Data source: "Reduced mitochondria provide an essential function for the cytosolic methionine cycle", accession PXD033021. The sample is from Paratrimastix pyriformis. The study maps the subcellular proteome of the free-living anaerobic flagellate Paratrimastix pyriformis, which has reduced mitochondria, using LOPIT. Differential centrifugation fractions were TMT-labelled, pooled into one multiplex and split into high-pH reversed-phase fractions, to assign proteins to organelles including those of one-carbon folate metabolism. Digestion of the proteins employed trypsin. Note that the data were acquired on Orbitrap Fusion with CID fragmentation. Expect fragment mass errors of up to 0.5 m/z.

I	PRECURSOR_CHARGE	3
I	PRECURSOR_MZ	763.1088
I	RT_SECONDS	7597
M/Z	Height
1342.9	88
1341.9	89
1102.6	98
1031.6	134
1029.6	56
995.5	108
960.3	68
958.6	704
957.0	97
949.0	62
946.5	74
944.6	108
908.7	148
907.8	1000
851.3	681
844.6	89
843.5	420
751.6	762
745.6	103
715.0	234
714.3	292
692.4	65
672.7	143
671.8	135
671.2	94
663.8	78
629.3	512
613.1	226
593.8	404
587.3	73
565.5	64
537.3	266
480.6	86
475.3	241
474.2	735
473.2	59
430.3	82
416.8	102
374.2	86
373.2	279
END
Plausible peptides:
1. [TMT6plex]-TVPTLTSVTLVSSNAITPTR (confidence 90%)
Elemental formula: C97[13C]4H176N25[15N]O33
Theoretical neutral mass: 2286.2998 Da
Mass error: +2.1 ppm
Organism: Paratrimastix pyriformis
Peak assignments:
- 907.8: b16++
- 474.2: y4+
- 851.3: b15++
- 373.2: y3+
- 475.3: y4+ M+1
- 613.1: b10-H2O++
- 1341.9: b11+
- 1342.9: b11+ M+1
- 374.2: y3+ M+1
- 430.3: b2+
- 946.5: y9+
- 587.3: y5+
- 565.5: b9++
- 949.0: b17-H2O++